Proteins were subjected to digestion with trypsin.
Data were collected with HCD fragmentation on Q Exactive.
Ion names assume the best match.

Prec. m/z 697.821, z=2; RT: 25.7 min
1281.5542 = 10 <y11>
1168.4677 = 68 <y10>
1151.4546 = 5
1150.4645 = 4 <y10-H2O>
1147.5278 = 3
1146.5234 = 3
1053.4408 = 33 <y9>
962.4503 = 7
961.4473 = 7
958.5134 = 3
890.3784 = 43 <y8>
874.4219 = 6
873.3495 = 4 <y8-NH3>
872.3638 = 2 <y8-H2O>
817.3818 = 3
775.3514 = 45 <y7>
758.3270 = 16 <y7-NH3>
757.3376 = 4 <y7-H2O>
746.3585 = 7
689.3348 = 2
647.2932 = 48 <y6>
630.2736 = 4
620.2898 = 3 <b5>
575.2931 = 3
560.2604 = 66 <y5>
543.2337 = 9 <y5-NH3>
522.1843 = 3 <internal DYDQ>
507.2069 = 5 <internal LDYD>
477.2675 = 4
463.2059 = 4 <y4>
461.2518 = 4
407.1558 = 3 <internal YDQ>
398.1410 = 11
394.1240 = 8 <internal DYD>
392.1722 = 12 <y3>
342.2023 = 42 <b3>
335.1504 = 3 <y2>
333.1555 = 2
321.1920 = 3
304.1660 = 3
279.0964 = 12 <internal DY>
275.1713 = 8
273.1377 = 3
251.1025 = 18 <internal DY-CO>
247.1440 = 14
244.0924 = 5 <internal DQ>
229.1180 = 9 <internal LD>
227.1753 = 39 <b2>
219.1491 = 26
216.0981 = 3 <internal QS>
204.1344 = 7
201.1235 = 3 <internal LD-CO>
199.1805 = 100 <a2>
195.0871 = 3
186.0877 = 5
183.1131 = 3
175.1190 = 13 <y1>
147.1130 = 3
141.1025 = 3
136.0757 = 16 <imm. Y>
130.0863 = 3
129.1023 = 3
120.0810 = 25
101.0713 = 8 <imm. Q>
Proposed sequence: ILDYDQSPAGC(+57.02)R (prob. 99%)
Molecular formula: C58H91N17O21S
Calculated monoisotopic mass: 1393.6296 Da
Share of listed intensity explained: 78%
Bonds covered: 11 of 11
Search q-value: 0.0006
Observed mass: 1393.627 Da
Termini: one end was not made by the enzyme
Stretches of unproven order: none